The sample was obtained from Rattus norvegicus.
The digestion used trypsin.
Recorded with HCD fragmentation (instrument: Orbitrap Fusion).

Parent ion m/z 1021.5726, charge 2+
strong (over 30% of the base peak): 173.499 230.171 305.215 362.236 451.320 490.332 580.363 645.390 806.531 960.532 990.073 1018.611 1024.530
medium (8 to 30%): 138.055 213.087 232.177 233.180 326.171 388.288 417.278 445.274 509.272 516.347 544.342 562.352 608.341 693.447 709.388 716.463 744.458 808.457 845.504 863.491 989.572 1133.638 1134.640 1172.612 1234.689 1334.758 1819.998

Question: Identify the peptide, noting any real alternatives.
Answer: (tmtpro)-GM(ox)VTVTDPDLIEK(tmtpro)
ID confidence: 0.99

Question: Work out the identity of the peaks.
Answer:
y1 451.320
y2 580.363
y3 693.447
y4 806.531
y6 1018.611
y7 1133.638
y8 1234.689
b1 362.236
b2 509.272
b3 608.341
b4 709.388
b5 808.457
b7 1024.530
y2-H2O 562.352
b2-CH4SO 445.274
b3-CH4SO 544.342
b4-CH4SO 645.390
b5-CH4SO 744.458
b6-CH4SO 845.504
b7-CH4SO 960.532
b9-CH4SO 1172.612
precursor-CH4SO^2+ 989.572
int(DP) 213.087
int(PDL) 326.171
intact tag 305.215
y7 isotope 1134.640

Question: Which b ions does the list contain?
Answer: b1, b2, b3, b4, b5 and b7.

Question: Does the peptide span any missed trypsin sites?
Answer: No missed sites.

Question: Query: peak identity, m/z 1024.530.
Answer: Assignment for m/z 1024.530: b7, i.e. the first 7 residues (GMVTVTD), charge 1+.